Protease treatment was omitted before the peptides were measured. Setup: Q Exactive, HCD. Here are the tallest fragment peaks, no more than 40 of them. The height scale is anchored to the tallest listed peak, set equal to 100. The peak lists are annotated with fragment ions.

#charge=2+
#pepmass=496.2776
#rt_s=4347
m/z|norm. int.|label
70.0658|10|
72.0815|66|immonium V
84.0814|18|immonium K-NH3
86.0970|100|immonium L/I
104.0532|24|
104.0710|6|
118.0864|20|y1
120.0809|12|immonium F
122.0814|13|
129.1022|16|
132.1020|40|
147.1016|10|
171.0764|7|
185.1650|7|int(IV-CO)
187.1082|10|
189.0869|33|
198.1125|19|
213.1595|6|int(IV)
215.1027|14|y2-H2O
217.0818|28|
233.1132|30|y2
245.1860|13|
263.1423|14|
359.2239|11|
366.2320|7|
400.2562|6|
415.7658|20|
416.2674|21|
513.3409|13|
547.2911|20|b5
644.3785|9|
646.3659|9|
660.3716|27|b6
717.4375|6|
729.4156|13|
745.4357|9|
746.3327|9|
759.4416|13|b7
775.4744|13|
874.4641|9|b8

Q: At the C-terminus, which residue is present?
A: Valine, i.e. V.

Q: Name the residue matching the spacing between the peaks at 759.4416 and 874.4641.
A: The spacing comes out at 115.0225. That corresponds to aspartate (D), residue mass 115.0269.

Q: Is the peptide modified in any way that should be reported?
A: No, there is none to report.

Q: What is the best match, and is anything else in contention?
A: KEFAAIVDV (confidence 0.98)

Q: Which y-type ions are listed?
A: y1 and y2.

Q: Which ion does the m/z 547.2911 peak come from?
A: m/z 547.2911 is due to b5, that is, the first 5 residues (KEFAA), charge 1+.